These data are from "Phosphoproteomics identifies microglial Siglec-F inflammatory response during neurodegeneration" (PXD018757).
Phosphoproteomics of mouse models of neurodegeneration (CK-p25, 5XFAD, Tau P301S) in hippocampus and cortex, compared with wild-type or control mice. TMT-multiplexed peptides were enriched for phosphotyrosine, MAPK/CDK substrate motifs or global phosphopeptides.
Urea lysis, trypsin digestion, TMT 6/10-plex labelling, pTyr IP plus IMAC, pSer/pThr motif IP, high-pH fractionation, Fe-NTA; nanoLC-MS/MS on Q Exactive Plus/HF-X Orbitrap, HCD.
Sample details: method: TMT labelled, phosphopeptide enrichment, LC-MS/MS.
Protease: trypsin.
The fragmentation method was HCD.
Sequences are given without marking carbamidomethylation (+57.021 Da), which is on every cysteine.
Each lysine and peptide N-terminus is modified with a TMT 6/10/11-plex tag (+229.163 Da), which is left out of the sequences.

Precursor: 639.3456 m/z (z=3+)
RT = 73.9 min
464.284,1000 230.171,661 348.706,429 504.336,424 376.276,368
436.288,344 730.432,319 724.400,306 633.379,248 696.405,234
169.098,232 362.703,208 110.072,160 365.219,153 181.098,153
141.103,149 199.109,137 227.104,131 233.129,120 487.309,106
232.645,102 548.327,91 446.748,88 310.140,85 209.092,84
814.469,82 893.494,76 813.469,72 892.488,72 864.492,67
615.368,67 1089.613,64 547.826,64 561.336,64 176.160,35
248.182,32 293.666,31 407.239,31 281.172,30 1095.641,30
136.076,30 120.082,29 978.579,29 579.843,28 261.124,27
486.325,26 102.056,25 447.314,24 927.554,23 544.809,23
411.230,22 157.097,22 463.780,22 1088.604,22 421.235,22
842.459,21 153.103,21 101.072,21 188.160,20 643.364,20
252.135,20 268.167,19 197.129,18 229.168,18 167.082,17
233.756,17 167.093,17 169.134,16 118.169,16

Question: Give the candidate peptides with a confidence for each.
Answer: PHPYPALT[Phospho]PEQK
Reliability: confident, 99%

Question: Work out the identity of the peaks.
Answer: y1 = 376.276, y2 = 504.336, y3 = 633.379, y4 = 730.432, b2 = 464.284, b2^2 = 232.645, b3 = 561.336, b3^2 = 281.172, b4 = 724.400, b4^2 = 362.703, b5^2 = 411.230, b6 = 892.488, b6^2 = 446.748, y2-18 = 486.325, y2-17 = 487.309, y3-18 = 615.368, y5-98 = 813.469, y5-98^2 = 407.239, y6-98^2 = 463.780, y8-98^2 = 547.826, b8-98 = 1088.604, b8-98^2 = 544.809, a2 = 436.288, a4 = 696.405, a6 = 864.492, int PA-28 = 141.103, int PA = 169.098, int PE-28 = 199.109, int PE-18 = 209.092, int PE = 227.104, int PY-28 = 233.129, int PY = 261.124, imm(Q) = 101.072, imm(E) = 102.056, imm(H) = 110.072, imm(Y) = 136.076, whole tag = 230.171, b6 M+1 = 893.494

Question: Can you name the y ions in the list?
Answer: y1, y2, y3 and y4.

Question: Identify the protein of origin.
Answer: Fructose-bisphosphate aldolase A (Aldoa, P05064), residues 2 to 13.

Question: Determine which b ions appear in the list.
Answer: b2, b3, b4, b5 and b6.

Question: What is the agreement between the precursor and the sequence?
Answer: The theoretical value, m/z 639.3410, yields a relative error of +7.3 ppm.